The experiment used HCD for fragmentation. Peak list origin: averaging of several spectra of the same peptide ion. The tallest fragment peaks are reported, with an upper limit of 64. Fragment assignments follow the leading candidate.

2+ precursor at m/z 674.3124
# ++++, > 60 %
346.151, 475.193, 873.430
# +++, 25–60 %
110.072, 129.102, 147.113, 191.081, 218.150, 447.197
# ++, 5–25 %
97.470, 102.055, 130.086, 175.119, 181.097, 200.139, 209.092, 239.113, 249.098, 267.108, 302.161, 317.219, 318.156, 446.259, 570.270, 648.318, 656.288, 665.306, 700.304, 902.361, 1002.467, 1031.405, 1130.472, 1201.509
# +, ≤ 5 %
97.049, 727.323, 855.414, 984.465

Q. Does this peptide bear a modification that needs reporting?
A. Yes (cyclisation to pyroglutamate on Q1).

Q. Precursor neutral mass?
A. The calculation (m/z − 1.00728) × 2 returns 1346.610 Da.

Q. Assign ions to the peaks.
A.
147.11,y(1) +K
218.15,y(2) +A
317.22,y(3) +V
446.26,y(4) +E
648.32,y(6) +SD
873.43,y(8) +PQ
1002.47,y(9) +E
570.27,y(10)++ +H
209.09,b(2) +Q(-17.03)P
346.15,b(3) +H
475.19,b(4) +E
700.30,b(6) +PQ
902.36,b(8) +SD
1031.41,b(9) +E
1130.47,b(10) +V
1201.51,b(11) +A
129.10,y(1)-H2O
130.09,y(1)-NH3
200.14,y(2)-H2O
855.41,y(8)-H2O
984.47,y(9)-H2O
191.08,b(2)-H2O
181.10,a(2)
318.16,a(3)
447.20,a(4)
665.31,p-H2O++
239.11,internal-HE-CO
249.10,internal-HE-H2O
267.11,internal-HE
656.29,internal-PQSDEV
102.06,imm. E
110.07,imm. H

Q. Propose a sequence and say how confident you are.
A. {"Q(-17.03)PHEPQSDEVAK": "99%"}

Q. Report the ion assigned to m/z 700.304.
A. m/z 700.304 is labelled b(6), which refers to the first 6 residues (QPHEPQ), charge 1+.

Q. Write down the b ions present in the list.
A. b2, b3, b4, b6, b8, b9, b10 and b11.

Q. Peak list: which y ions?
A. y1, y2, y3, y4, y6, y8, y9 and y10.

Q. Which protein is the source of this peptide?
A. Formate dehydrogenase, nitrate-inducible, major subunit (fdnG, P24183), residues 684 to 695.